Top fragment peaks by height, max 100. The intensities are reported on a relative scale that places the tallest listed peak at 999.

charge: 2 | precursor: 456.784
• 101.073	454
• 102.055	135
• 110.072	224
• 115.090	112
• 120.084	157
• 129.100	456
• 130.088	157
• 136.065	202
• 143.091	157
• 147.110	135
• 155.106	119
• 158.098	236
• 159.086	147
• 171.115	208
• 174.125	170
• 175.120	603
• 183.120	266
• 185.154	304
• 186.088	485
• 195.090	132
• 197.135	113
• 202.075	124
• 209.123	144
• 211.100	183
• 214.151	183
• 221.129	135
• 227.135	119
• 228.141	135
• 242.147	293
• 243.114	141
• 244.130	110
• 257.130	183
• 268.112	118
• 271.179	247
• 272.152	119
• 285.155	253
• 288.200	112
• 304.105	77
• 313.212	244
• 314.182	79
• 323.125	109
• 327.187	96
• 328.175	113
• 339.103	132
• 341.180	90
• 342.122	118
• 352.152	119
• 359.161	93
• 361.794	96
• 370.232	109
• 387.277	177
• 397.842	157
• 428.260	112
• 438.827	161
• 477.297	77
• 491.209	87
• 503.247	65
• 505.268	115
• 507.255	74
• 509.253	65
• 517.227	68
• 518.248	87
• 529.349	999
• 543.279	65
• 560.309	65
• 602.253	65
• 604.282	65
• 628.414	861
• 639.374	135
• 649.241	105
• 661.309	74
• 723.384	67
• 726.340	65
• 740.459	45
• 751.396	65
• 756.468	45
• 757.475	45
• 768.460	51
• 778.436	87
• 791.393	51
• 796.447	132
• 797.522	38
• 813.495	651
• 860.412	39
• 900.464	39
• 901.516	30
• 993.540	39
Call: VGQVAAVIR
Confidence: very strong
Next best: none in contention
Mods: none
Calculated monoisotopic mass: 911.5553 Da
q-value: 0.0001
From protein: Large ribosomal subunit protein uL6 (rplF, Q8NSX7)
Species: Corynebacterium glutamicum
Neutral mass: 911.553 Da
Order not fixed by the main ion series: none
Peak labels:
- y1, 175.120
- y2, 288.200
- y3, 387.277
- y5, 529.349
- y6, 628.414
- y7, 756.468
- y8, 813.495
- b3, 285.155
- y2-NH3, 271.179
- y7-NH3²⁺, 370.232
- a2, 129.100

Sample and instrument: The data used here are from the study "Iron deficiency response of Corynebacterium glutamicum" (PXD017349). The material is from Corynebacterium glutamicum ATCC 13032. The proteins underwent trypsin digestion. Recorded on TripleTOF 6600.